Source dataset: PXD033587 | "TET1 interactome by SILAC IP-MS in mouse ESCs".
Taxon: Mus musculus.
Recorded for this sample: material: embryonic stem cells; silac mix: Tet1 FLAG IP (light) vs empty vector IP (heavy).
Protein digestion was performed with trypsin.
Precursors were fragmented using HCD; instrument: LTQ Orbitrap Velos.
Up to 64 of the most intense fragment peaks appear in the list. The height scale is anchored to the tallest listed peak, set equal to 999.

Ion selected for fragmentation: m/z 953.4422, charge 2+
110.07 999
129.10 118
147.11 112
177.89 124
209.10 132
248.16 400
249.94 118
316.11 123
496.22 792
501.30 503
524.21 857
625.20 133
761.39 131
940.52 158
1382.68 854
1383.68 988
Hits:
#1 DAEAHPSEEPVNEGPVTK (prob. 90%)
Theoretical neutral mass: 1904.8752 Da; Bond coverage: 6 of 17; From protein: RE1-silencing transcription factor (Rest, Q8VIG1); Position in protein: 527-544; Organism: Mus musculus
Ions assigned:
110.07 → imm(H)
129.10 → y1-H2O
147.11 → y1
209.10 → int(AH)
248.16 → y2
316.11 → b3
496.22 → a5
501.30 → y5
524.21 → b5
940.52 → y9
1382.68 → y13
1383.68 → y13 isotope